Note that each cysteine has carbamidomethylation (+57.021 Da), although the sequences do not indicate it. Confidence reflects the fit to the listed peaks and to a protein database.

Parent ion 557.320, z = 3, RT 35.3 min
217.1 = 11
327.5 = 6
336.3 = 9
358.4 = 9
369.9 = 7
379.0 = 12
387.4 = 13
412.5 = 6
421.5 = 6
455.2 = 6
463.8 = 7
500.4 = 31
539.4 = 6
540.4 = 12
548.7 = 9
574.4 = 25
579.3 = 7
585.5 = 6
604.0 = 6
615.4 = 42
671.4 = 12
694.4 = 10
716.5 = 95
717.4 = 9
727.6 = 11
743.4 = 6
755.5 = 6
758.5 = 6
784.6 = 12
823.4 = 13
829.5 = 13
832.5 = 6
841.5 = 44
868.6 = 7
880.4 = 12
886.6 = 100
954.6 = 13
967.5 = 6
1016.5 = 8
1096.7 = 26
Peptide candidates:
  TDTKQPLGITDLVLR (99%)
Molecular formula: C73H128N20O24
Calculated monoisotopic mass: 1668.9410 Da
Share of listed intensity explained: 79%
Backbone bonds with an ion: 9 of 14
Measured neutral mass: 1668.938 Da
Termini: one end was not made by the enzyme
Residues whose order the peaks leave open: T1-D2, T3-Q5, V13-R15
Peak annotations: 217.1 (b2); 336.3 (b6++); 387.4 (y3); 412.5 (b8-H2O++); 421.5 (b8++); 500.4 (y4); 548.7 (y10++); 574.4 (b5); 604.0 (y11-H2O++); 615.4 (y5); 671.4 (b6); 716.5 (y6); 717.4 (y6 iso1); 727.6 (y13++); 784.6 (b7); 823.4 (b8-H2O); 829.5 (y7); 841.5 (b8); 868.6 (y8-H2O); 886.6 (y8); 954.6 (b9); 1096.7 (y10)

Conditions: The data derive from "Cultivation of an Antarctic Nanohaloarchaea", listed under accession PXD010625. Sample conditions: run type: fraction series; organism: Candidatus Nanohaloarchaeum antarcticus with Halorubrum lacusprofundi (enrichment co-culture); material: cells (whole cell protein extract); extract: SDS-PAGE gel slice, in-gel trypsin digest; fraction: gel slice 95-175 kDa. The proteins had been digested by trypsin. The mass spectrometer was Orbitrap Fusion Lumos. The fragment scans are low resolution (about ±0.5 m/z).